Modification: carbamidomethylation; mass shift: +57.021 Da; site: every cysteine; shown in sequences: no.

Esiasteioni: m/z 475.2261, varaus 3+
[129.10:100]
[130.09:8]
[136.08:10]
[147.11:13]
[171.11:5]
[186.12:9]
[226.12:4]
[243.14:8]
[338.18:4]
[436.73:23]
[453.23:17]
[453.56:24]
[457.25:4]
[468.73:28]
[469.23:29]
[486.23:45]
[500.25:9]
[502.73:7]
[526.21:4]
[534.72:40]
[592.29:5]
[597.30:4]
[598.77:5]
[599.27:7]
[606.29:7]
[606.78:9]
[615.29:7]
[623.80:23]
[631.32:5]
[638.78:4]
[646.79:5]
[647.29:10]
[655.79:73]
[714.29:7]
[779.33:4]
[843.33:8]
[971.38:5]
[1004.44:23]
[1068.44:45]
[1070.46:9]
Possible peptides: {"IGGKPQEDNM(ox)YR": 0.99}
PTMs: oxidation on M10; Elemental formula: C59H94N18O21S; Precursor error: +0.2 ppm; Explained intensity: 49%; Cleavages seen: 9 of 11; Observed mass: 1422.656 Da
Peak assignments: immonium Y = 136.08 | b2 = 171.11 | GGK internal = 243.14 | y2 = 338.18 | p-H2O+++ = 469.23 | y8-CH4SO++ = 502.73 | y8-NH3++ = 526.21 | y8++ = 534.72 | y9++ = 598.77 | y4 = 599.27 | y11-CH4SO++ = 623.80 | y11-H2O++ = 646.79 | y11-NH3++ = 647.29 | y11++ = 655.79 | y5 = 714.29 | y6-CH4SO = 779.33 | y6 = 843.33 | y7 = 971.38 | y8-CH4SO = 1004.44 | y8 = 1068.44

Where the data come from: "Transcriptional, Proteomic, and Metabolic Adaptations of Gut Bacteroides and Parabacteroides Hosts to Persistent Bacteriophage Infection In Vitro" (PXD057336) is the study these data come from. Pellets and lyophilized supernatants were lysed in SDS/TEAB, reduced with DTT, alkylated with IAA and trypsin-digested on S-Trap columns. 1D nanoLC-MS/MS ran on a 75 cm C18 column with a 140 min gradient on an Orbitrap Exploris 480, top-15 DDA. Proteins were digested with trypsin. The measurements used Orbitrap Exploris 480 as the mass spectrometer and HCD for fragmentation.